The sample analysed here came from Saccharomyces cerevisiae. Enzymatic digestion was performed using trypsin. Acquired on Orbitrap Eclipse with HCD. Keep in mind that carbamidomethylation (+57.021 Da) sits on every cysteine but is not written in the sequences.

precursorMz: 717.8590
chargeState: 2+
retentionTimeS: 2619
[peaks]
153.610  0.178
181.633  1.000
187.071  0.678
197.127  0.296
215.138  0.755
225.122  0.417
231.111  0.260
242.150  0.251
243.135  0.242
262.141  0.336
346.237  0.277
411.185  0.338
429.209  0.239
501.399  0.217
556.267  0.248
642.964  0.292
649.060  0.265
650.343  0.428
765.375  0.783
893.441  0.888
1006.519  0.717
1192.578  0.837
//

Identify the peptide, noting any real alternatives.
1. ELGELQDQFIDK, probability 0.99

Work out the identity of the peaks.
187.071 (internal-GE), 215.138 (a2), 225.122 (b2-H2O), 242.150 (internal-LQ), 243.135 (b2), 262.141 (y2), 411.185 (b4-H2O), 650.343 (y5), 765.375 (y6), 893.441 (y7), 1006.519 (y8), 1192.578 (y10)

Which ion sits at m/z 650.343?
The signal at m/z 650.343 is annotated y5: the last 5 residues (QFIDK), charge 1+.

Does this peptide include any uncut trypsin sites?
Count: 0.